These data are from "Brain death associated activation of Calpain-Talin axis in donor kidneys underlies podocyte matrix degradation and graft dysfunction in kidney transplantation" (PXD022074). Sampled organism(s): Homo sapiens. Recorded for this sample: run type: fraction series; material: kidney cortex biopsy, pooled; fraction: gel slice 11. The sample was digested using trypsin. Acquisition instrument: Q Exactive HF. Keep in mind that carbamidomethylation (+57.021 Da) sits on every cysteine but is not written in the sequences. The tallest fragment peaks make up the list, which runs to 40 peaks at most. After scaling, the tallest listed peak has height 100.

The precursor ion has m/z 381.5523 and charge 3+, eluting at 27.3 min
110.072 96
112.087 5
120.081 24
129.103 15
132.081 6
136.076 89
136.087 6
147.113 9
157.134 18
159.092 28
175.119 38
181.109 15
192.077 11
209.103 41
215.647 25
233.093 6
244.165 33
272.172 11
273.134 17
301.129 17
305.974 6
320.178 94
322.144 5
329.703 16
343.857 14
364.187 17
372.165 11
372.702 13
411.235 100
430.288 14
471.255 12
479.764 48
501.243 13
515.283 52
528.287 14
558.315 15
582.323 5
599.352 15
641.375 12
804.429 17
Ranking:
  LAHYIDRVR (0.99)
Modified residues: none
Precursor error: -0.5 ppm
Matched intensity: 76%
Protein match: Lamin-B2 (LMNB2, Q03252)
Protein positions: 57-65
Organism: Homo sapiens
Annotation: 175.12 (y1) | 430.29 (y3) | 215.65 (y3 2+) | 329.70 (y5 2+) | 411.24 (y6 2+) | 479.76 (y7 2+) | 320.18 (y7 3+) | 515.28 (y8 2+) | 343.86 (y8 3+) | 528.29 (y4-NH3) | 641.38 (y5-NH3) | 804.43 (y6-NH3) | 471.26 (y7-NH3 2+) | 157.13 (a2) | 181.11 (int(AH-CO)) | 209.10 (int(AH)) | 273.13 (int(HY-CO)) | 301.13 (int(HY)) | 372.17 (int(AHY)) | 110.07 (H immonium) | 112.09 (R-NH3 immonium) | 136.08 (Y immonium)